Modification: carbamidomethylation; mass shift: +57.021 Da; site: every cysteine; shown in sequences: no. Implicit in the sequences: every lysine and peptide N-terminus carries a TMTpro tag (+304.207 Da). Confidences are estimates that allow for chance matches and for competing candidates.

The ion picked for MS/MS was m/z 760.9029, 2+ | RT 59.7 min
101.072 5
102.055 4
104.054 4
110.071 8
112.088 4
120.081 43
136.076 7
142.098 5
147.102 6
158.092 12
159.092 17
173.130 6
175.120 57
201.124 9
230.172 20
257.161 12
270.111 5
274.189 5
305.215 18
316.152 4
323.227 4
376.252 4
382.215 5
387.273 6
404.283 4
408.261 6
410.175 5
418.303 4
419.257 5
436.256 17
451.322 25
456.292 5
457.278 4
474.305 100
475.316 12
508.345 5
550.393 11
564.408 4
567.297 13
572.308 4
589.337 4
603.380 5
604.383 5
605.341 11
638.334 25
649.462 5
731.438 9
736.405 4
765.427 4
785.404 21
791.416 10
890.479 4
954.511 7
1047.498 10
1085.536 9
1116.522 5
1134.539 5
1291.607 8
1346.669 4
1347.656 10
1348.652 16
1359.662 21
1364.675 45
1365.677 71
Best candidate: MMAFFDSLVR
Confidence in the match: 0.99
Error: +4.0 ppm
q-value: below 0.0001
Taxon: Mus musculus
Fragment matches:
m/z 175.120: y1
m/z 274.189: y2
m/z 387.273: y3
m/z 474.305: y4
m/z 589.337: y5
m/z 736.405: y6
m/z 954.511: y8
m/z 1085.536: y9
m/z 436.256: b1
m/z 567.297: b2
m/z 638.334: b3
m/z 785.404: b4
m/z 1047.498: b6
m/z 1134.539: b7
m/z 1346.669: b9
m/z 158.092: y1-NH3
m/z 257.161: y2-NH3
m/z 456.292: y4-H2O
m/z 457.278: y4-NH3
m/z 572.308: y5-NH3
m/z 1116.522: b7-H2O
m/z 408.261: a1
m/z 173.130: int(SL-CO)
m/z 201.124: int(SL)
m/z 316.152: int(DSL)
m/z 410.175: int(FFD)
m/z 104.054: Imm-M
m/z 112.088: Imm-R-NH3
m/z 120.081: Imm-F
m/z 305.215: cleaved tag

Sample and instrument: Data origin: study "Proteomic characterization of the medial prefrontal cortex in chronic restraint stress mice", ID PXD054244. Organism(s): Mus musculus. Sample details: material: medial prefrontal cortex. Enzyme: trypsin. Mass spectrometer: Orbitrap Fusion Lumos.